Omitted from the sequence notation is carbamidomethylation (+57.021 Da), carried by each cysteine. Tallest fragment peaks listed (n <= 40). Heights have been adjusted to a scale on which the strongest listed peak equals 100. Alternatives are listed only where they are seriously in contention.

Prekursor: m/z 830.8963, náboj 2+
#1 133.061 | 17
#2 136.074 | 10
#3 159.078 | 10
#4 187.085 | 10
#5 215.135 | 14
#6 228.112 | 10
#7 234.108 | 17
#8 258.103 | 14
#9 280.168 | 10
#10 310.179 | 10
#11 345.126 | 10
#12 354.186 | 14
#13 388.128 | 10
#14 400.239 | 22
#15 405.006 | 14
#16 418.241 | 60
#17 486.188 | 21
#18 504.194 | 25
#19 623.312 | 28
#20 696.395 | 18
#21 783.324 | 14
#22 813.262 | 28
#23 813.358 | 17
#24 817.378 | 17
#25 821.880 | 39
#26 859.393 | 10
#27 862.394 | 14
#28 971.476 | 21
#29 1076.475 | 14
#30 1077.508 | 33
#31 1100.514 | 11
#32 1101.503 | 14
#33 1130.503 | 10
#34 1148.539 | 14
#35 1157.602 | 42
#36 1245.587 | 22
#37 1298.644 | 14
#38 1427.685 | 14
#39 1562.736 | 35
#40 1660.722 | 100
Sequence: EESGTPSLGLEVVETN (0.85)
Chemical formula: C69H113N17O30; Calculated monoisotopic mass: 1659.7839 Da; Cleavages seen: 6 of 15; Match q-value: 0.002; Neutral mass: 1659.778 Da; Stretches of unproven order: E1-T5, P6-L10
Annotation:
#1 133.061 | 17 <y(1)>
#2 136.074 | 10 <none>
#3 159.078 | 10 <none>
#4 187.085 | 10 <none>
#5 215.135 | 14 <none>
#6 228.112 | 10 <none>
#7 234.108 | 17 <y(2)>
#8 258.103 | 14 <none>
#9 280.168 | 10 <none>
#10 310.179 | 10 <none>
#11 345.126 | 10 <none>
#12 354.186 | 14 <none>
#13 388.128 | 10 <none>
#14 400.239 | 22 <none>
#15 405.006 | 14 <none>
#16 418.241 | 60 <none>
#17 486.188 | 21 <b(5)-18>
#18 504.194 | 25 <b(5)>
#19 623.312 | 28 <none>
#20 696.395 | 18 <none>
#21 783.324 | 14 <none>
#22 813.262 | 28 <none>
#23 813.358 | 17 <none>
#24 817.378 | 17 <none>
#25 821.880 | 39 <none>
#26 859.393 | 10 <none>
#27 862.394 | 14 <none>
#28 971.476 | 21 <b(10)>
#29 1076.475 | 14 <none>
#30 1077.508 | 33 <none>
#31 1100.514 | 11 <b(11)>
#32 1101.503 | 14 <none>
#33 1130.503 | 10 <none>
#34 1148.539 | 14 <none>
#35 1157.602 | 42 <y(11)>
#36 1245.587 | 22 <none>
#37 1298.644 | 14 <b(13)>
#38 1427.685 | 14 <b(14)>
#39 1562.736 | 35 <none>
#40 1660.722 | 100 <none>

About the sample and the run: Digestion was done with trypsin. Acquisition instrument: TripleTOF 5600.